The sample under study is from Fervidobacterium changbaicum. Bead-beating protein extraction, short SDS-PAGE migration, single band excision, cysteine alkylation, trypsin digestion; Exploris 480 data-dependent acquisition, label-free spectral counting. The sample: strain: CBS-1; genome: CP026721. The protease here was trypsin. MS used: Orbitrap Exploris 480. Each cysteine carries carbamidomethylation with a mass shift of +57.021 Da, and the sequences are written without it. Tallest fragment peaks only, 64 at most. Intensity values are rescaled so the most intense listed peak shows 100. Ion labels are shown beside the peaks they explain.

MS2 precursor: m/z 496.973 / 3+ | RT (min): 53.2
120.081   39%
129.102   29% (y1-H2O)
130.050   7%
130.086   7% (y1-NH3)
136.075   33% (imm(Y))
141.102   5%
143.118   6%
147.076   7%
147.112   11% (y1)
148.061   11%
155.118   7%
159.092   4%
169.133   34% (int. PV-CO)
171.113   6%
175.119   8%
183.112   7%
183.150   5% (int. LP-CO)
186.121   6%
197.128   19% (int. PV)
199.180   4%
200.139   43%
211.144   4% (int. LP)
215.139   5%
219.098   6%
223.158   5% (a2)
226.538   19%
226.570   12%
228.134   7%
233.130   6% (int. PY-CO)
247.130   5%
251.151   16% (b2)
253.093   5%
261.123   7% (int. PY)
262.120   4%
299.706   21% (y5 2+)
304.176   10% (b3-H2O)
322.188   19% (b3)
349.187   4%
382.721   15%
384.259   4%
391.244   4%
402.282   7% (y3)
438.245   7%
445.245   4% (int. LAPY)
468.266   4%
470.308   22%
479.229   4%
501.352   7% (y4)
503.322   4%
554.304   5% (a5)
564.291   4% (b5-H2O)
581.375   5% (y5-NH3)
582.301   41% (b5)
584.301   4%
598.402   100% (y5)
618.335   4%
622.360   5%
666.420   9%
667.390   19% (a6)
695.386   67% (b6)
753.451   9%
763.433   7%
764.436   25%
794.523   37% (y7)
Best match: HLAPYLPVPVVRK
Confidence: high, 99%
Next best: nothing close
Modified residues: none
Theoretical neutral mass: 1487.8977 Da
Share of listed intensity explained: 60%
Bonds covered: 8 of 12
Protein: Probable glycine dehydrogenase (decarboxylating) subunit 2 (gcvPB, A0ABX5QRC0)
Taxon: Fervidobacterium changbaicum
Residues the ladder does not order: H1-L2, P4-Y5, P7-V8, V11-R12